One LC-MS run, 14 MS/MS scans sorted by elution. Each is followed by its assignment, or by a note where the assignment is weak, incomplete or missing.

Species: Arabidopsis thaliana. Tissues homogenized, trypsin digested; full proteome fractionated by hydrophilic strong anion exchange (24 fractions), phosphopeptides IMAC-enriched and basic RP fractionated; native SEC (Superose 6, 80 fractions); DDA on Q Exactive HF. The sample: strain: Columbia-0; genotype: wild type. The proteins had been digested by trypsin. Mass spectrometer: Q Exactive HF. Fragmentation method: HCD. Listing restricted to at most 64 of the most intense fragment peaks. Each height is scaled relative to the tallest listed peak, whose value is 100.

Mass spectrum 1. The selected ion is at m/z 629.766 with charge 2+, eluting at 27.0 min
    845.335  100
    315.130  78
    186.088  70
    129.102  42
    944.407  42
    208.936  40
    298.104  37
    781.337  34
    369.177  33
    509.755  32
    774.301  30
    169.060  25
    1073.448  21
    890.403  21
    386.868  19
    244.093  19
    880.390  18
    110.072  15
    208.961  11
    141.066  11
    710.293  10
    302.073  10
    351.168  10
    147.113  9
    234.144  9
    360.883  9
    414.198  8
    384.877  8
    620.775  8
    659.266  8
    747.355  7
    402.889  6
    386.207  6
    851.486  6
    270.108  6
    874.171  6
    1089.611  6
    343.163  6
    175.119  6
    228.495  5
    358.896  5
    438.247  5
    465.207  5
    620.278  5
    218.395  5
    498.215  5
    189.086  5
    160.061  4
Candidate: ANEVADM[+15.9949]DYSK, firm
Chemical formula: C51H79N13O22S
Bond coverage: 7 of 10
Order taken from the database: A1-N2, M7-Y9
Peak identities: y7 at 845.335, b3 at 315.130, b2 at 186.088, y1-H2O at 129.102, y8 at 944.407, b3-NH3 at 298.104, y7-CH4SO at 781.337, y6 at 774.301, b2-NH3 at 169.060, y9 at 1073.448, internal NE at 244.093, y1 at 147.113, y2 at 234.144, b4 at 414.198, y5 at 659.266, a4 at 386.207, internal NEV at 343.163

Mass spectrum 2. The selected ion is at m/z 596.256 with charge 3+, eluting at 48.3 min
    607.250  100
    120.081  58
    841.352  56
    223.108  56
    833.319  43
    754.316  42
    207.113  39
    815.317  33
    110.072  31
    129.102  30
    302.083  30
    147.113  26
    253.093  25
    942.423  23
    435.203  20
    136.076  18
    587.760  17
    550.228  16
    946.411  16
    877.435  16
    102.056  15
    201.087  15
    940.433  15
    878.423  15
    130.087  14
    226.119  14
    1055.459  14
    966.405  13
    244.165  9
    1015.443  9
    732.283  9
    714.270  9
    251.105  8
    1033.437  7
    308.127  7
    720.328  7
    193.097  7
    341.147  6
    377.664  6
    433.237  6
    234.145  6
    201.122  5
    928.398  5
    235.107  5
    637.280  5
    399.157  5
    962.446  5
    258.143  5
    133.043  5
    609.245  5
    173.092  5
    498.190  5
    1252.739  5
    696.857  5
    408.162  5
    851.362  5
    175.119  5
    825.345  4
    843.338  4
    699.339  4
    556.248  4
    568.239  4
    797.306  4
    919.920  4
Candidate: EDDRSETLSFGDC[+57.0215]QK, firm
Chemical formula: C71H111N21O31S
Bond coverage: 8 of 14
Order taken from the database: E1-E6, C13-Q14
Peak identities: y5 at 607.250, immonium F at 120.081, y7 at 841.352, b7 at 833.319, y6 at 754.316, internal SF-CO at 207.113, b7-H2O at 815.317, y1-H2O at 129.102, y1 at 147.113, y3 at 435.203, y4 at 550.228, b8 at 946.411, a1 at 102.056, y1-NH3 at 130.087, b9-H2O at 1015.443, b6 at 732.283, b6-H2O at 714.270, b9 at 1033.437, y6^2 at 377.664, internal LS at 201.122, b8-H2O at 928.398, internal SF at 235.107, y2-NH3 at 258.143, immonium C(cam) at 133.043, b4-H2O at 498.190, b7-H2O^2 at 408.162

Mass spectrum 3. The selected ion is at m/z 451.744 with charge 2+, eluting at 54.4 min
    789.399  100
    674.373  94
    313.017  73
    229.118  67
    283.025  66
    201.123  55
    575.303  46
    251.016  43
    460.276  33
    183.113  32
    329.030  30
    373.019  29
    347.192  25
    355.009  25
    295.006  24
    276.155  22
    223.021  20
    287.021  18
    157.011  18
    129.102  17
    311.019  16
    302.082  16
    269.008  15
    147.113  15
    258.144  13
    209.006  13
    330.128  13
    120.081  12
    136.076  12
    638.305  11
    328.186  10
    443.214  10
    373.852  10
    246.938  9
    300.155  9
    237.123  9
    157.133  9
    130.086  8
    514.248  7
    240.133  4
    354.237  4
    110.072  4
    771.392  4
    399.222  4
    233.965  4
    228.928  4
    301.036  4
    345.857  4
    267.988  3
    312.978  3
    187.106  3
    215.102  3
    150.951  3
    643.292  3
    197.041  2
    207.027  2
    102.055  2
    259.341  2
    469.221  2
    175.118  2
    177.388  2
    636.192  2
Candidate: LDVDLAEK, firm
Chemical formula: C39H67N9O15
Bond coverage: 7 of 7
Order taken from the database: none
Peak identities: y7 at 789.399, y6 at 674.373, b2 at 229.118, a2 at 201.123, y5 at 575.303, y4 at 460.276, y3 at 347.192, y2 at 276.155, y1-H2O at 129.102, y1 at 147.113, y2-H2O at 258.144, internal DVD at 330.128, b3 at 328.186, b4 at 443.214, internal DLA at 300.155, y1-NH3 at 130.086, y7-H2O at 771.392, internal VDLA at 399.222, internal DV-CO at 187.106, internal DV at 215.102, immonium E at 102.055

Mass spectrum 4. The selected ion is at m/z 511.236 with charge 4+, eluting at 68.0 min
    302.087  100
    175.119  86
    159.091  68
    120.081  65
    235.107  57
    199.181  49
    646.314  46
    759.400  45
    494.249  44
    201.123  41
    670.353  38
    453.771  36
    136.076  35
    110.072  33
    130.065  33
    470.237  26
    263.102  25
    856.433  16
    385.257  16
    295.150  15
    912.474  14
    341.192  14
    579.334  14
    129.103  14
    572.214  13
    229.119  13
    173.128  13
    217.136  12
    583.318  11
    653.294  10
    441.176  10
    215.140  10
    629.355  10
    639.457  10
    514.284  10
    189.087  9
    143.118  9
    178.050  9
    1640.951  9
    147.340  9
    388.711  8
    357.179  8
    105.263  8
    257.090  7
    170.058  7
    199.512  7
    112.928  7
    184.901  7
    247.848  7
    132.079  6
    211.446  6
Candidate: TSDHMPTEISSWSLEGHK, good
Chemical formula: C87H132N24O31S
Bond coverage: 8 of 17
Order taken from the database: T1-S2, D3-H4, P6-S11, G16-K18
Peak identities: immonium W at 159.091, y6 at 670.353, immonium H at 110.072, y4 at 470.237, y7 at 856.433, y3 at 341.192, y1-H2O at 129.103, b5 at 572.214, y5 at 583.318, b4 at 441.176, b2 at 189.087

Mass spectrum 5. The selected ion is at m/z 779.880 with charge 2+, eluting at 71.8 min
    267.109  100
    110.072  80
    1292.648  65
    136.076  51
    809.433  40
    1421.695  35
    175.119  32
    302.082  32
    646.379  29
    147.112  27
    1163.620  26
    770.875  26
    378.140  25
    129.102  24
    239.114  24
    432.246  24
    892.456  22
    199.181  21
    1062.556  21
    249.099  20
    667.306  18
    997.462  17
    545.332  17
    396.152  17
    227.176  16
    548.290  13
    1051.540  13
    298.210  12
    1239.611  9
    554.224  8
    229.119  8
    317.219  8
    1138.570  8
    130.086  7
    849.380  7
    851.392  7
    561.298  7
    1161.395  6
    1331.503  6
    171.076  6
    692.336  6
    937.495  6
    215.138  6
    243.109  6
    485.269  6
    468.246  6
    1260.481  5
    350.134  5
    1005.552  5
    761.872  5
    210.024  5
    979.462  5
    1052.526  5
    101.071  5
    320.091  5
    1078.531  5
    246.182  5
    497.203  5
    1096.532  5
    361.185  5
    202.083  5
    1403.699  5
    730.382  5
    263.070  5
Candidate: HEETGLLSMSIADR, firm
Chemical formula: C64H107N19O24S
Bond coverage: 10 of 13
Order taken from the database: L7-S8, S10-I11, A12-D13
Peak identities: b2 at 267.109, immonium H at 110.072, y12 at 1292.648, y13 at 1421.695, y1 at 175.119, y11 at 1163.620, p-H2O^2 at 770.875, b3-H2O at 378.140, a2 at 239.114, y8 at 892.456, internal LL-CO at 199.181, y10 at 1062.556, b2-H2O at 249.099, b6 at 667.306, b3 at 396.152, internal LL at 227.176, b5 at 554.224, y5 at 561.298, y6 at 692.336, y9 at 1005.552, b4 at 497.203, y3 at 361.185, y13-H2O at 1403.699
Likely co-fragmented peptide: EGYYKLDQVTSNQYTIDAVK, charge 3, m/z 779.05; its peaks: y1 at 147.112, y2 at 246.182, y3 at 317.219, b3 at 350.134, y4 at 432.246, y5 at 545.332, y6 at 646.379, y8 at 937.495, b8 at 997.462, y9 at 1051.540, b9 at 1096.532, y10 at 1138.570

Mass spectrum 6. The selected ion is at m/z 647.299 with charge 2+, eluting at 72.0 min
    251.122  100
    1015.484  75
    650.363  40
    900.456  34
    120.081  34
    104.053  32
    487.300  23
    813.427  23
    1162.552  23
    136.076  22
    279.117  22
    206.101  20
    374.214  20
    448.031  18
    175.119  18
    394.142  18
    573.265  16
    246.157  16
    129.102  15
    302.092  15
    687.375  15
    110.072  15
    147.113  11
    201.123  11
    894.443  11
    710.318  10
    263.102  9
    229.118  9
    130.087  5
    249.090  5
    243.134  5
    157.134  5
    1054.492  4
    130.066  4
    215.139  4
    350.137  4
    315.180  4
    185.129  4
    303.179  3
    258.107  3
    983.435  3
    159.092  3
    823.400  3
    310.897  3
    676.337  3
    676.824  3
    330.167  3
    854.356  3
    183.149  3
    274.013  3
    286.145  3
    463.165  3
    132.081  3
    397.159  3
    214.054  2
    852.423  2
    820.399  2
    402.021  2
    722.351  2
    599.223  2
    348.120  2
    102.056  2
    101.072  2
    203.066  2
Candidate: MFDSYYLAQR, firm
Chemical formula: C59H84N14O17S
Bond coverage: 9 of 9
Order taken from the database: none
Peak identities: a2 at 251.122, y8 at 1015.484, y5 at 650.363, y7 at 900.456, immonium F at 120.081, immonium M at 104.053, y4 at 487.300, y6 at 813.427, y9 at 1162.552, immonium Y at 136.076, b2 at 279.117, y3 at 374.214, y1 at 175.119, b3 at 394.142, y9-NH3^2 at 573.265, internal FD at 263.102, internal LA-CO at 157.134, internal FDS at 350.137, internal LA at 185.129, y2 at 303.179, b4-H2O at 463.165, immonium Q at 101.072, internal DS at 203.066

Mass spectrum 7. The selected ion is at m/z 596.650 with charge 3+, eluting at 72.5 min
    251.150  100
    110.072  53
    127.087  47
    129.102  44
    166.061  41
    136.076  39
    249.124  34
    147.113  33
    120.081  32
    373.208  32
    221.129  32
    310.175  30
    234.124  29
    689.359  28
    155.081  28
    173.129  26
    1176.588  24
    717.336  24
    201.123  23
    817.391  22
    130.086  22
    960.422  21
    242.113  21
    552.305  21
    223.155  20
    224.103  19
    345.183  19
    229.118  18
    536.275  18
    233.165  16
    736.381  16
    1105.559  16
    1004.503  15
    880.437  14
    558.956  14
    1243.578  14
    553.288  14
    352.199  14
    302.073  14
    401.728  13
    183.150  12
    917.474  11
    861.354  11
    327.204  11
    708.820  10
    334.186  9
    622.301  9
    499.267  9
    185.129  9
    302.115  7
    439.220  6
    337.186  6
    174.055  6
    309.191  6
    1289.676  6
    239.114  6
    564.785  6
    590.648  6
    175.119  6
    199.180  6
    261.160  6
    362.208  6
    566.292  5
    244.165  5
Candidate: IHTFIATSDIHLEYK, firm
Chemical formula: C83H126N20O24
Bond coverage: 14 of 14
Order taken from the database: none
Peak identities: b2 at 251.150, immonium H at 110.072, y1-H2O at 129.102, immonium Y at 136.076, internal TF at 249.124, y1 at 147.113, immonium F at 120.081, internal IATS at 373.208, internal TF-CO at 221.129, y2 at 310.175, y5 at 689.359, y10 at 1176.588, internal DI-CO at 201.123, y1-NH3 at 130.086, y4 at 552.305, a2 at 223.155, y5^2 at 345.183, internal DI at 229.118, internal FI-CO at 233.165, y9 at 1105.559, y8 at 1004.503, y14^3 at 558.956, y9^2 at 553.288, b3 at 352.199, y6^2 at 401.728, y7 at 917.474, b3-H2O at 334.186, b4 at 499.267, internal IA at 185.129, y3 at 439.220, y11 at 1289.676, internal HT at 239.114, p-H2O^3 at 590.648, internal FI at 261.160, internal TFI at 362.208

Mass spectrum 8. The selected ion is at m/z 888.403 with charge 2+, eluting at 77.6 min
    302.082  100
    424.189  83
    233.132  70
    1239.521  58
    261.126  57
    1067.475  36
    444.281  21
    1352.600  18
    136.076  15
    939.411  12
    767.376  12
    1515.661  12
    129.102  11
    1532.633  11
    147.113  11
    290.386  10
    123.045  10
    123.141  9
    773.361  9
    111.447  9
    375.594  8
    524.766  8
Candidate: M[+15.9949]IYLGDGAGDYC[+57.0215]PSLK, firm
Chemical formula: C77H118N18O26S2
Bond coverage: 8 of 15
Order taken from the database: M1-I2, G5-D6, G7-A8, G9-D10, Y11-C12, P13-L15
Peak identities: b3 at 424.189, a2 at 233.132, y12 at 1239.521, b2 at 261.126, y10 at 1067.475, y4 at 444.281, y13 at 1352.600, immonium Y at 136.076, y8 at 939.411, y6 at 767.376, y14 at 1515.661, y1-H2O at 129.102, y1 at 147.113

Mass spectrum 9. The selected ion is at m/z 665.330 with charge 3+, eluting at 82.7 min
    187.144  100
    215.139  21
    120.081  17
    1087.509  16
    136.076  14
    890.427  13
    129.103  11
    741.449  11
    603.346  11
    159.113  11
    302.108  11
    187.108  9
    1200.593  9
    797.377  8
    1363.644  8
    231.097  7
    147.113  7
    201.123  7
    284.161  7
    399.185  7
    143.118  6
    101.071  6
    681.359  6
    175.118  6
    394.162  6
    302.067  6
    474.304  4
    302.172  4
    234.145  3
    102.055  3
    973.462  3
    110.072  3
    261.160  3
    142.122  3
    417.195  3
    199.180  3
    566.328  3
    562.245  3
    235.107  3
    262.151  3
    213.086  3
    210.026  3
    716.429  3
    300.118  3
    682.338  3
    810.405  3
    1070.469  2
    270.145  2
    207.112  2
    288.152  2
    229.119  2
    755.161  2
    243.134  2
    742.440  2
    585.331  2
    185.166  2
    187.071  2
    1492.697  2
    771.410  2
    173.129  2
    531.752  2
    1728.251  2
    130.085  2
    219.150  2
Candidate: TISVTEYLNYEDGKFSK, firm
Chemical formula: C90H136N20O31
Bond coverage: 13 of 16
Order taken from the database: T1-I2, G13-F15
Peak identities: a2 at 187.144, b2 at 215.139, immonium F at 120.081, y9 at 1087.509, immonium Y at 136.076, y15^2 at 890.427, y1-H2O at 129.103, internal SV-CO at 159.113, internal SV at 187.108, y10 at 1200.593, y13^2 at 797.377, y11 at 1363.644, internal TE at 231.097, y1 at 147.113, internal IS at 201.123, b3-H2O at 284.161, y6 at 681.359, internal TEY at 394.162, b3 at 302.172, y2 at 234.145, immonium E at 102.055, y8 at 973.462, y5 at 566.328, internal FS at 235.107, internal TE-H2O at 213.086, y11^2 at 682.338, y7 at 810.405, internal FS-CO at 207.112, y12 at 1492.697, internal IS-CO at 173.129, y1-NH3 at 130.085

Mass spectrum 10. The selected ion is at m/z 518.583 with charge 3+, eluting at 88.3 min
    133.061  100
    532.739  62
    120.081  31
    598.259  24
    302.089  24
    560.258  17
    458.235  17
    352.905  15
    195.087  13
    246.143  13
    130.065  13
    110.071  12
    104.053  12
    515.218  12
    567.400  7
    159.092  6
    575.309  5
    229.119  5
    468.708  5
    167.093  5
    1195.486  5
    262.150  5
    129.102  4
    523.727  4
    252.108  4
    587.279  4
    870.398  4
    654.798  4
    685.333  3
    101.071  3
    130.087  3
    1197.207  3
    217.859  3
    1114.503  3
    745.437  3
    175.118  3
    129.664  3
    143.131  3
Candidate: GHGVWHFDQMLLN, firm
Chemical formula: C71H100N20O18S
Bond coverage: 7 of 12
Order taken from the database: G1-H2, V4-D8
Peak identities: y1 at 133.061, b9^2 at 532.739, immonium F at 120.081, b10^2 at 598.259, b2 at 195.087, y2 at 246.143, immonium H at 110.071, immonium M at 104.053, immonium W at 159.092, y2-NH3 at 229.119, b8^2 at 468.708, a2 at 167.093, b10 at 1195.486, b9-H2O^2 at 523.727, b3 at 252.108, b11^2 at 654.798, immonium Q at 101.071

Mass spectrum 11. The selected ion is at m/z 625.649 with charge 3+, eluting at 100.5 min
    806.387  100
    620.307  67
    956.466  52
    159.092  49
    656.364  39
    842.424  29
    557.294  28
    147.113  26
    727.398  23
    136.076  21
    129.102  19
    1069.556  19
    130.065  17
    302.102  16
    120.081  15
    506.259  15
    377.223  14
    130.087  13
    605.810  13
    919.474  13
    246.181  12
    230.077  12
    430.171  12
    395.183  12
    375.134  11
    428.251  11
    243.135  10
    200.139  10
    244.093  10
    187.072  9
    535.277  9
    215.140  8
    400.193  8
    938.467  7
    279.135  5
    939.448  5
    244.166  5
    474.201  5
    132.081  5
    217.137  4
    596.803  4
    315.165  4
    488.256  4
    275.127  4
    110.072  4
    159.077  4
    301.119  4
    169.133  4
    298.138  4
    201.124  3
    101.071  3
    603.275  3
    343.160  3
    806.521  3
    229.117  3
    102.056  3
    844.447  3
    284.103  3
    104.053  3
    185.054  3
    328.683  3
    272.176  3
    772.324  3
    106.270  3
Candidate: KGELEVADNLWNEMVK, firm
Chemical formula: C82H131N21O27S
Bond coverage: 13 of 15
Order taken from the database: K1-E3
Peak identities: y6 at 806.387, y5 at 620.307, b9 at 956.466, immonium W at 159.092, b6 at 656.364, b8 at 842.424, b5 at 557.294, y1 at 147.113, b7 at 727.398, y1-H2O at 129.102, b10 at 1069.556, y4 at 506.259, y3 at 377.223, y1-NH3 at 130.087, y7 at 919.474, y2 at 246.181, internal DN at 230.077, internal WNE at 430.171, y6-NH3^2 at 395.183, internal NEM at 375.134, b4 at 428.251, internal EL at 243.135, internal NE at 244.093, internal GE at 187.072, b10^2 at 535.277, internal EL-CO at 215.140, b9-H2O at 938.467, b9-NH3 at 939.448, internal NEMV at 474.201, b3 at 315.165, y4-H2O at 488.256, internal GE-CO at 159.077, b3-NH3 at 298.138, internal EV-CO at 201.124, y5-NH3 at 603.275, internal DNL at 343.160, internal EV at 229.117, immonium E at 102.056, immonium M at 104.053, b6^2 at 328.683

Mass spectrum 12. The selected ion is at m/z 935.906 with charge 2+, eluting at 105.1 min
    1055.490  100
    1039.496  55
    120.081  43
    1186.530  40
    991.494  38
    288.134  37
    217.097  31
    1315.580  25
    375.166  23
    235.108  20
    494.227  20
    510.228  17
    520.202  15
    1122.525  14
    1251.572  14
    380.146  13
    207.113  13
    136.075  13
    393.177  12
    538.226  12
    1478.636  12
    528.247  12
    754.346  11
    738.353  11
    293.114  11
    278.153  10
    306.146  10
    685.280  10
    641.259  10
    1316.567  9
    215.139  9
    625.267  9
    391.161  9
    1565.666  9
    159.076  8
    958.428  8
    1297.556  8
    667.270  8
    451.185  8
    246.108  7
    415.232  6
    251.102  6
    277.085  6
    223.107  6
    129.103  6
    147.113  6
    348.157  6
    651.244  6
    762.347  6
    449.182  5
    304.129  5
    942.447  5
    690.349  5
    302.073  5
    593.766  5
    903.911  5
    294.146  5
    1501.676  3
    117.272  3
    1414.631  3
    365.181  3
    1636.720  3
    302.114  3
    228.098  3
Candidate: FSASYEMPGFLM[+15.9949]SEMK, fair / FSASYEMPGFLMSEM[+15.9949]K, speculative / FSASYEM[+15.9949]PGFLMSEMK, speculative
Peak identities, taking the likeliest candidate: y9 at 1055.490, immonium F at 120.081, y10 at 1186.530, y9-CH4SO at 991.494, b3-H2O at 288.134, b2-H2O at 217.097, y11 at 1315.580, b4-H2O at 375.166, b2 at 235.108, y4 at 494.227, y10-CH4SO at 1122.525, y11-CH4SO at 1251.572, internal SYE at 380.146, a2 at 207.113, immonium Y at 136.075, b4 at 393.177, b5-H2O at 538.226, y12 at 1478.636, y9^2 at 528.247, y6 at 754.346, internal YE at 293.114, y2 at 278.153, b3 at 306.146, b6 at 685.280, y5 at 641.259, y13 at 1565.666, internal SA at 159.076, y8 at 958.428, y11-H2O at 1297.556, b6-H2O at 667.270, internal ASYE at 451.185, internal SAS at 246.108, internal PGFL at 415.232, internal SY at 251.102, internal SY-CO at 223.107, y1-H2O at 129.103, y1 at 147.113, internal LM[+15.9949]S at 348.157, y6-CH4SO at 690.349, y10^2 at 593.766, p-CH4SO^2 at 903.911, y13-CH4SO at 1501.676, y12-CH4SO at 1414.631, a4 at 365.181, y14 at 1636.720, internal SAS-H2O at 228.098

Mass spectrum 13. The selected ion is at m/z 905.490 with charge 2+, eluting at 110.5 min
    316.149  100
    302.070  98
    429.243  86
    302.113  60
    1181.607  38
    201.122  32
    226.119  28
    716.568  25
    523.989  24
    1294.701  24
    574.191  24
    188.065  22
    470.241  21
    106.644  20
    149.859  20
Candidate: VTDLSLSEFLLYGPQK, good
Chemical formula: C84H132N18O26
Bond coverage: 5 of 15
Order taken from the database: V1-T2, L4-S5, S7-Y12, G13-K16
Peak identities: b3 at 316.149, y4 at 429.243, y10 at 1181.607, b2 at 201.122, internal PQ at 226.119, y11 at 1294.701

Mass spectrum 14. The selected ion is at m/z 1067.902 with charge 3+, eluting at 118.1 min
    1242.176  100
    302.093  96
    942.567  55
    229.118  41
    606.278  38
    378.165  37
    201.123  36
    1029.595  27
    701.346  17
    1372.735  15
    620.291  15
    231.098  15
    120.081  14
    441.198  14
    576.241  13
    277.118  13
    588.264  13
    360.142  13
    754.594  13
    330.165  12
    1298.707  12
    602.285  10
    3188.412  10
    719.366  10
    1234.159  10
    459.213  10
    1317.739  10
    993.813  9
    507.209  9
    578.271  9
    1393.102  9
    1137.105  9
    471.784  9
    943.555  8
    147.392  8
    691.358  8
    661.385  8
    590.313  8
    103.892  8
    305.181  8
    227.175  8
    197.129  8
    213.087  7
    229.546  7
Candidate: VETEFLPLYTNHGIGLTTWSPLASGVLTGK, good
Chemical formula: C148H229N35O44
Bond coverage: 10 of 29
Taxon: Arabidopsis thaliana
Order taken from the database: V1-E2, P7-L8, Y9-W19, P21-A23, S24-L27, T28-K30
Peak identities: y24^2 at 1242.176, y10 at 942.567, b2 at 229.118, b5 at 606.278, internal TEF at 378.165, a2 at 201.123, y11 at 1029.595, b6-H2O at 701.346, internal ET at 231.098, immonium F at 120.081, b4-H2O at 441.198, internal EF at 277.118, b5-H2O at 588.264, internal ETE at 360.142, b3 at 330.165, y25^2 at 1298.707, b6 at 719.366, b4 at 459.213, internal ETEF at 507.209, y22^2 at 1137.105, y10^2 at 471.784, y7 at 661.385, y3 at 305.181, internal ET-H2O at 213.087